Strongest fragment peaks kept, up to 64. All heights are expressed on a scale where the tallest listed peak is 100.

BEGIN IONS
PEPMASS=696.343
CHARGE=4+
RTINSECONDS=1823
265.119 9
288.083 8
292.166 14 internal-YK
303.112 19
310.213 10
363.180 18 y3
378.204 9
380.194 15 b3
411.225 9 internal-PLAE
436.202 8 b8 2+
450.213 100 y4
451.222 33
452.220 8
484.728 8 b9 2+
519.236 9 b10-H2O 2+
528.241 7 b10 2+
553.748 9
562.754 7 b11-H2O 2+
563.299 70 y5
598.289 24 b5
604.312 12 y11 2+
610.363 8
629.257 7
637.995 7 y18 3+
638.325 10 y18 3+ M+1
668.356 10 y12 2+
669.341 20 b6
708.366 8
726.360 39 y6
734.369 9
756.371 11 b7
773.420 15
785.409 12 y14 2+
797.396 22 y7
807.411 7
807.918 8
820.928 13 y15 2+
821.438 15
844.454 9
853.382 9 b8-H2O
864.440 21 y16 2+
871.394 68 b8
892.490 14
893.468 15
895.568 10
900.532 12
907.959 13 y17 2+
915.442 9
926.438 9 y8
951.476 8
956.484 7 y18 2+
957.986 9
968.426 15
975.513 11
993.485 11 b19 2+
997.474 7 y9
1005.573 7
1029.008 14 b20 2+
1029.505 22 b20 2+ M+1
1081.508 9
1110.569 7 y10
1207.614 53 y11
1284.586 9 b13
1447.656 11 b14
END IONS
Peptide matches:
* LEHAFASDPSSAAYKPLAEAYLSMGR (very strong)
PTMs: none; Elemental formula: C124H188N32O39S; Calculated mass: 2781.3432 Da; Intensity explained: 69%; Bonds covered: 20 of 25; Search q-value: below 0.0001; Order not shown by the fragments: L1-H3, A4-F5, M24-R26

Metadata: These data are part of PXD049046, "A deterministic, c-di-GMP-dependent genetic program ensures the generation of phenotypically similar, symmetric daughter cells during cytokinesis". The sample analysed here came from Myxococcus xanthus. Recorded for this sample: material: cells; treatment: biotin 100 µM and cephalexin 35 µg/ml; time: 4 h; medium: 1% CTT liquid medium; extract: streptavidin enrichment of biotinylated proteins, on-bead tryptic digest. Cleavage enzyme: trypsin. Peptides were fragmented with HCD and the spectra were recorded on Orbitrap Exploris 480.